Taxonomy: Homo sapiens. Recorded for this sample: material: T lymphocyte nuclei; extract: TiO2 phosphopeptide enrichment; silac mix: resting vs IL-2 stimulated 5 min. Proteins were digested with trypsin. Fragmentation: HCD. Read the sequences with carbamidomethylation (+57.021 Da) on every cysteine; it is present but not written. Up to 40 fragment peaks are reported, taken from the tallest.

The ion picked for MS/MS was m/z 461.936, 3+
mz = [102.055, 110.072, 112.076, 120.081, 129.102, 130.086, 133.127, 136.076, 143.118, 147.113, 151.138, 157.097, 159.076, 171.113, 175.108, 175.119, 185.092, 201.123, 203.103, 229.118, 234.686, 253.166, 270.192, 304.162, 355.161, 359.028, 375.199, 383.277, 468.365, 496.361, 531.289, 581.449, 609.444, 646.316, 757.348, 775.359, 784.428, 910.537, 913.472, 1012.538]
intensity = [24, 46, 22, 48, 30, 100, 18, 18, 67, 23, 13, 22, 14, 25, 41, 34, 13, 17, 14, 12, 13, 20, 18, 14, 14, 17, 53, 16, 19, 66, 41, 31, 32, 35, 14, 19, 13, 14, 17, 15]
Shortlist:
* IRILIEN(+0.98)GVAER (almost certain)
Calculated monoisotopic mass: 1382.7882 Da
Bonds covered: 10 of 11
Measured neutral mass: 1382.786 Da
Annotation: 175.119 = y1 | 304.162 = y2 | 375.199 = y3 | 531.289 = y5 | 646.316 = y6 | 775.359 = y7 | 270.192 = b2 | 383.277 = b3 | 496.361 = b4 | 609.444 = b5 | 910.537 = b8 | 757.348 = y7-H2O | 253.166 = b2-NH3 | 468.365 = a4 | 581.449 = a5 | 102.055 = immonium E